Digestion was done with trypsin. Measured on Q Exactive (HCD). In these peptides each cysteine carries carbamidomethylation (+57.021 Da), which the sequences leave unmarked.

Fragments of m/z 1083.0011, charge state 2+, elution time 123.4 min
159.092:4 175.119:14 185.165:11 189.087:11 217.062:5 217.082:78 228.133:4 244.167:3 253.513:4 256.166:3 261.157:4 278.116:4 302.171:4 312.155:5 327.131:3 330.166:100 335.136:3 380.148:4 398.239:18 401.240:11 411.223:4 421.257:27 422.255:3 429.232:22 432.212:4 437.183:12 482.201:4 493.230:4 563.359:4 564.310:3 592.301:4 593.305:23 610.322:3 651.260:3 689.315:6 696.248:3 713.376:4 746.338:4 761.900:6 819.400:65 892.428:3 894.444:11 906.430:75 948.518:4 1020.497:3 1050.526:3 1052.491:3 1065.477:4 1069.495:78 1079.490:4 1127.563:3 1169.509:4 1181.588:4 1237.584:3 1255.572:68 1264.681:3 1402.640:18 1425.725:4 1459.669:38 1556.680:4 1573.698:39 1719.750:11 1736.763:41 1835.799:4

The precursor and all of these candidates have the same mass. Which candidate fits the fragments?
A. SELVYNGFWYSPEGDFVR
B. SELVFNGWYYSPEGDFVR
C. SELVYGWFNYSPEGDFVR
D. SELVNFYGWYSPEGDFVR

A. Count of matched b and y ions: 15 for A, 10 for B, 12 for C and 11 for D.

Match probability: 0.99
Peak labels: 159.092 [Imm-W]; 175.119 [y1+]; 189.087 [a2+]; 217.082 [b2+]; 278.116 [int YN]; 302.171 [a3+]; 312.155 [b3-H2O+]; 330.166 [b3+]; 335.136 [int YNG]; 401.240 [a4+]; 411.223 [b4-H2O+]; 421.257 [y3+]; 429.232 [b4+]; 437.183 [int WYS]; 482.201 [int YNGF]; 592.301 [b5+]; 593.305 [y5+]; 689.315 [b6-NH3+]; 746.338 [b7-NH3+]; 819.400 [y7+]; 892.428 [b8-H2O+]; 906.430 [y8+]; 1069.495 [y9+]; 1079.490 [b9-NH3+]; 1255.572 [y10+]; 1402.640 [y11+]; 1459.669 [y12+]; 1556.680 [y13-NH3+]; 1573.698 [y13+]; 1719.750 [y14-NH3+]; 1736.763 [y14+]